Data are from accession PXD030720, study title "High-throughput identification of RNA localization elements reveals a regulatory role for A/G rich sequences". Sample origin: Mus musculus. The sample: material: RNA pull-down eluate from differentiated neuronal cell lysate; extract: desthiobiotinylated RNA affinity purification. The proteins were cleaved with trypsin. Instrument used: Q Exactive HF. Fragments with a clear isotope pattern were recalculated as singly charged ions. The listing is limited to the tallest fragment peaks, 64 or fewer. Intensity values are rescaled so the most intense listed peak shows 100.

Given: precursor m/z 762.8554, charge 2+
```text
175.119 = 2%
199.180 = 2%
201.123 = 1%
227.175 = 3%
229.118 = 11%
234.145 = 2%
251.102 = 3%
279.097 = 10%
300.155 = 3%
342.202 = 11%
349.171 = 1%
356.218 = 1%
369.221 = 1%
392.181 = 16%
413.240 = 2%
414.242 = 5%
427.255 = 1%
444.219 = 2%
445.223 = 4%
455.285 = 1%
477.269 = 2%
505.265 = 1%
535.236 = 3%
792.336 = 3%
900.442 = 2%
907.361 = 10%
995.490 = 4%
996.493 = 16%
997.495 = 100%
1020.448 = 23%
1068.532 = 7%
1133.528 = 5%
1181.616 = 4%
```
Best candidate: YDLILDEQGEDSK, 99%
Modified residues: none | Molecular formula: C65H101N15O27 | Error: -1.9 ppm | Bond coverage: 8 of 12 | Protein: Peptidyl-prolyl cis-trans isomerase-like 4 (Ppil4, Q9CXG3) | Position in protein: 363-375
Matched peaks:
234.145: y2
349.171: y3
535.236: y5
792.336: y7
907.361: y8
1020.448: y9
1133.528: y10
279.097: b2
392.181: b3
505.265: b4
251.102: a2
477.269: a4
342.202: int DLI
455.285: int DLIL